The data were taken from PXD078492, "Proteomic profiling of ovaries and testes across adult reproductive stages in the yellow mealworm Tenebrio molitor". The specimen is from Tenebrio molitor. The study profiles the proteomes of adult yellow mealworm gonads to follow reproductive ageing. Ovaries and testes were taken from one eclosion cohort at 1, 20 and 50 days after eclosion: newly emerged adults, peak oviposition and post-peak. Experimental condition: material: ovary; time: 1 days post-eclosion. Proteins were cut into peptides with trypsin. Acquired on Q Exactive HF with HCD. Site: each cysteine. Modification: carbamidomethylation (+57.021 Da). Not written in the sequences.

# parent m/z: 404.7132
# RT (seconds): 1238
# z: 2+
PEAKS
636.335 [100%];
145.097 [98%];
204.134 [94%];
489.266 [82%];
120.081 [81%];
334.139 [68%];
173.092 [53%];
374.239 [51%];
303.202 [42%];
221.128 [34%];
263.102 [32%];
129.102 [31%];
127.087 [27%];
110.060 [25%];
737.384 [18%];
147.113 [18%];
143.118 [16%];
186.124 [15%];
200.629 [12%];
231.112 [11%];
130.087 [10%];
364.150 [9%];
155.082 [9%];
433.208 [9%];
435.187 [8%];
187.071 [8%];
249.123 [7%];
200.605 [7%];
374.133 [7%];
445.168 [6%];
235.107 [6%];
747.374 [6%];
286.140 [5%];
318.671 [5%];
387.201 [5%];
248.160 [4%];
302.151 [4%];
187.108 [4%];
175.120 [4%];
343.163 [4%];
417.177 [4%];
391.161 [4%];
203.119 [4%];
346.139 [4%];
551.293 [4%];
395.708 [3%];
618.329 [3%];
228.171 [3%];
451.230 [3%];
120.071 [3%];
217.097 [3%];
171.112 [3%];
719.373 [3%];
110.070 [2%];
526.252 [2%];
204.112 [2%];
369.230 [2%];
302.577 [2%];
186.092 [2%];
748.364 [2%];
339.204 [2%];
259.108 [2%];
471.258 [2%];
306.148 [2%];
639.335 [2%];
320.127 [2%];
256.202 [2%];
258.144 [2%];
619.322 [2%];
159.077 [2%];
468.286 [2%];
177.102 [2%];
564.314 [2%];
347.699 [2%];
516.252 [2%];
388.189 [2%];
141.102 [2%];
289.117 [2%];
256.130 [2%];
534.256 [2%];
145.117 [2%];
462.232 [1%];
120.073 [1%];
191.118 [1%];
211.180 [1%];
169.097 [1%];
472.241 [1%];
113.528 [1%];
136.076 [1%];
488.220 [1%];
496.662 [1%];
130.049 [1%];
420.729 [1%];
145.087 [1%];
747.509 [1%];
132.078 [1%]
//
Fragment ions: 147.113 y1, 204.134 y2, 303.202 y3, 374.239 y4, 489.266 y5, 636.335 y6, 318.671 y6^2, 737.384 y7, 173.092 b2, 435.187 b4, 129.102 y1-H2O, 130.087 y1-NH3, 186.124 y2-H2O, 187.108 y2-NH3, 471.258 y5-H2O, 472.241 y5-NH3, 618.329 y6-H2O, 719.373 y7-H2O, 155.082 b2-H2O, 302.151 b3-H2O, 417.177 b4-H2O, 145.097 a2, 395.708 prec-H2O^2, 143.118 internal-AV-CO, 159.077 internal-DA-CO, 171.112 internal-AV, 187.071 internal-DA, 221.128 internal-TF-CO, 231.112 internal-TF-H2O, 235.107 internal-FD-CO, 249.123 internal-TF, 263.102 internal-FD, 286.140 internal-DAV, 334.139 internal-FDA, 343.163 internal-DAVG, 346.139 internal-TFD-H2O, 364.150 internal-TFD, 433.208 internal-FDAV, 120.081 imm. F
First choice: ATFDAVGK
Reliability: 99%
Runners-up: none
PTMs: none
Explained intensity: 83%
Bond coverage: 7 of 7
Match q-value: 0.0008
Taxon: Tenebrio molitor
Neutral mass: 807.412 Da
Stretches of unproven order: none